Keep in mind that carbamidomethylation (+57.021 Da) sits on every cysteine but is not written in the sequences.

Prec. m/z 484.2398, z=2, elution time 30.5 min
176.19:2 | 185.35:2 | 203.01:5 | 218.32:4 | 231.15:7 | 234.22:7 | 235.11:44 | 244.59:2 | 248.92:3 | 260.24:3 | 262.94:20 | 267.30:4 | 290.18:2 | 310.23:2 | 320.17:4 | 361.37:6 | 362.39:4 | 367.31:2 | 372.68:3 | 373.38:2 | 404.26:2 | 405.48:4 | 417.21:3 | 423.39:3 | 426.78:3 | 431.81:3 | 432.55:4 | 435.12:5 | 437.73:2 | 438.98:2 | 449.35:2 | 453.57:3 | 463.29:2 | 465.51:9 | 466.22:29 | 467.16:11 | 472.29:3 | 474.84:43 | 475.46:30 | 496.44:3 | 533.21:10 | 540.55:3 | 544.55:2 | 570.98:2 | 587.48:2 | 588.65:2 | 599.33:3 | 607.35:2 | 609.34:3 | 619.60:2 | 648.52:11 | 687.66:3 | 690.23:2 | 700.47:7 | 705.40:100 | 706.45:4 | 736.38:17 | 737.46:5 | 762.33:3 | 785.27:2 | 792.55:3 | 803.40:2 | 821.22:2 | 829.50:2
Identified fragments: 235.11 a2, 260.24 y2, 262.94 b2, 320.17 b3, 361.37 y3, 417.21 b4-H2O, 435.12 b4, 474.84 prec-H2O(2+), 533.21 y5, 607.35 b6, 648.52 y6, 690.23 b7-H2O, 705.40 y7, 706.45 y7 M+1, 803.40 b8-H2O
Possible sequences: {"N(+0.98)FGDTATLK": 0.99}
Modified residues: deamidation on N1
Theoretical neutral mass: 966.4658 Da
Share of listed intensity explained: 53%
Bond coverage: 5 of 8
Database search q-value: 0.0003
Measured neutral mass: 966.465 Da

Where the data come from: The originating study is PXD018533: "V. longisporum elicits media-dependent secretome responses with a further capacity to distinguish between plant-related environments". Species: Verticillium longisporum. Experimental condition: strain: Vl43; material: culture supernatant (exoproteome); medium: simulated xylem medium; time: 4 days in test medium after 4 days pre-culture. The protein sample was treated with trypsin for digestion. Which instrument and fragmentation? LTQ Orbitrap Velos and CID. The fragment scans are low resolution (about ±0.5 m/z).